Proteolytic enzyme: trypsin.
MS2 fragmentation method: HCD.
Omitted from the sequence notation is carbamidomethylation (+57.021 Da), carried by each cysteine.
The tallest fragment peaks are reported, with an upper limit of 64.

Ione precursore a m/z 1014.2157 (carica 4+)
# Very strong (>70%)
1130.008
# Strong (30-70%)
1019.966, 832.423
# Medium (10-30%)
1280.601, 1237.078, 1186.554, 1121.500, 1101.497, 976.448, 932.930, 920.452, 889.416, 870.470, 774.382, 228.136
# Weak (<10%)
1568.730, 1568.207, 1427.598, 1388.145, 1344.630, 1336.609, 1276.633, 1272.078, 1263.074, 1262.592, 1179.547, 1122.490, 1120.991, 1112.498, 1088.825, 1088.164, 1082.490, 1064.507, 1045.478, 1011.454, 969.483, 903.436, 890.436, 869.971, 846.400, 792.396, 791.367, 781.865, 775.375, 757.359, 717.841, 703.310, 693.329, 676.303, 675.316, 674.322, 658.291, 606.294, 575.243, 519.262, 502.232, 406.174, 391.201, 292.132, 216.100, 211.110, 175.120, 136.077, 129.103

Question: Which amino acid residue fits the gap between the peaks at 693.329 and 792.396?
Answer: Delta = 99.067; match: valine (V) (residue mass 99.068).

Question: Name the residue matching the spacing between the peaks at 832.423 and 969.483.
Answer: It works out to 137.060, which fits histidine (H) (residue mass 137.059).

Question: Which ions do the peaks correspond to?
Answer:
136.077,immonium Y
175.120,y1
211.110,b2-NH3
216.100,internal QS
228.136,b2
292.132,internal YQ
391.201,b3
406.174,internal NYQ
502.232,b4-NH3
519.262,b4
606.294,b5
674.322,y11^2
675.316,b6-H2O
676.303,b6-NH3
693.329,b6
717.841,y12^2
774.382,b7-H2O
775.375,b7-NH3
781.865,y13^2
791.367,y21^3
792.396,b7
832.423,y7
889.416,y15^2
903.436,b8-NH3
920.452,b8
932.930,y16^2
969.483,y8
976.448,y17^2
1011.454,y18-NH3^2
1019.966,y18^2
1045.478,y29^3
1064.507,b10
1088.164,y30^3
1101.497,y19^2
1121.500,y20-NH3^2
1130.008,y20^2
1186.554,y21^2
1237.078,y22^2
1272.078,y23-NH3^2
1280.601,y23^2
1344.630,y24^2
1388.145,y25^2

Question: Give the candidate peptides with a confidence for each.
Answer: LNYQSSVQGSSQSQSTLGYSSSSQQSSQYHPSHQAHR (confident)

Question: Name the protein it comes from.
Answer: Cyclin-dependent kinase 19 (CDK19, Q9BWU1), residues 465 to 501.

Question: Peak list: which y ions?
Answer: y1, y7, y8, y11, y12, y13, y15, y16, y17, y18, y19, y20, y21, y22, y23, y24, y25, y29 and y30.

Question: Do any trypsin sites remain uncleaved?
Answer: None present.